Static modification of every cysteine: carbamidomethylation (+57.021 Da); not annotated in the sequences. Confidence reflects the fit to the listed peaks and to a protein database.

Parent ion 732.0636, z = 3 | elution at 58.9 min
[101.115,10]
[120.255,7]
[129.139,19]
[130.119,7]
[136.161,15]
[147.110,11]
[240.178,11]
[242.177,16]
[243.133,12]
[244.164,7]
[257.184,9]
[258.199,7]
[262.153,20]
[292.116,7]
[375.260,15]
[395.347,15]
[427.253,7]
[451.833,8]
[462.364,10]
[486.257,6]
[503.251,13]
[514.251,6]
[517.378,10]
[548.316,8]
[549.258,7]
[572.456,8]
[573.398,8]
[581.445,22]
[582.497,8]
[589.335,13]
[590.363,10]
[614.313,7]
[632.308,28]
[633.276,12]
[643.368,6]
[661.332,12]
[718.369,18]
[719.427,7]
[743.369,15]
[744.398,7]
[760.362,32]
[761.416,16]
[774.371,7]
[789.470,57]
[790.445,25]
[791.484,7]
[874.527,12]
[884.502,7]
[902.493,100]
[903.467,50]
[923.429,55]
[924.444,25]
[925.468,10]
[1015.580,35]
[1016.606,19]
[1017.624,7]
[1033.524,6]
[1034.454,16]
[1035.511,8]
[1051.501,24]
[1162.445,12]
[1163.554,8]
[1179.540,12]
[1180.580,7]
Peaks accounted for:
- 923.429: y7
- 1051.501: y8
- 1033.524: y17++
- 486.257: y4-NH3
- 614.313: y5-H2O
- 743.369: y6-NH3
Interpretation: KLSFIEALIQQYQEQLDK
How sure: 60%
Observed mass: 2193.169 Da

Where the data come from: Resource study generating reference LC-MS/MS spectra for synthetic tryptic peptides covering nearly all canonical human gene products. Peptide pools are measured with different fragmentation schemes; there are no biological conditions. The sample: run type: standard. The experiment used HCD for fragmentation. The peptides are synthetic standards.